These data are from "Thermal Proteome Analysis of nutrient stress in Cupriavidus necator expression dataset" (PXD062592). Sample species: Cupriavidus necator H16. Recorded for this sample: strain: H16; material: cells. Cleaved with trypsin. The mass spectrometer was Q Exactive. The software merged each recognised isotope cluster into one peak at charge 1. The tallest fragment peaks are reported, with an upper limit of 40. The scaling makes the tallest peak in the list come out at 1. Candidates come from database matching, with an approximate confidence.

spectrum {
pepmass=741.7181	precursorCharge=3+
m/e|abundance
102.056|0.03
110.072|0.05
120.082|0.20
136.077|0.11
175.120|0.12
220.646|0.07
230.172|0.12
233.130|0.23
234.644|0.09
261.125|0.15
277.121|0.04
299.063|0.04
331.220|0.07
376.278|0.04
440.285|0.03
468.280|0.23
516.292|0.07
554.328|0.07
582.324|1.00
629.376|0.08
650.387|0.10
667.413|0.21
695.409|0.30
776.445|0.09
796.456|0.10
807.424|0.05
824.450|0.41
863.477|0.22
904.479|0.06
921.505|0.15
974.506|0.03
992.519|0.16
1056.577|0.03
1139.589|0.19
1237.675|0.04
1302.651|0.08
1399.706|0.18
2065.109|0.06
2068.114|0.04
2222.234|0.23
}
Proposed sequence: [+229.1629]-THNLEPYFESFINNLR (0.99)
Modifications: a TMT 6/10/11-plex tag on the N-terminus; Molecular formula: C99[13C]4H152N25[15N]O29; Precursor mass error: +0.1 ppm; Matched intensity: 88%; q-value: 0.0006; Protein: Keratin, type II cytoskeletal 1 (KRT1, P04264); Position in protein: 224-239; Protein's organism: Homo sapiens; Observed mass: 2222.132 Da; Residues the ladder does not order: N13-L15
Fragment assignments: 175.120 y1, 516.292 y4, 629.376 y5, 776.445 y6, 863.477 y7, 992.519 y8, 1139.589 y9, 1302.651 y10, 1399.706 y11, 331.220 b1, 468.280 b2, 234.644 b2²⁺, 582.324 b3, 695.409 b4, 824.450 b5, 921.505 b6, 974.506 y8-H2O, 807.424 b5-NH3, 904.479 b6-NH3, 440.285 a2, 554.328 a3, 667.413 a4, 796.456 a5, 233.130 int(PY-CO), 261.125 int(PY), 277.121 int(FE), 102.056 imm E, 110.072 imm H, 120.082 imm F, 136.077 imm Y, 230.172 cleaved tag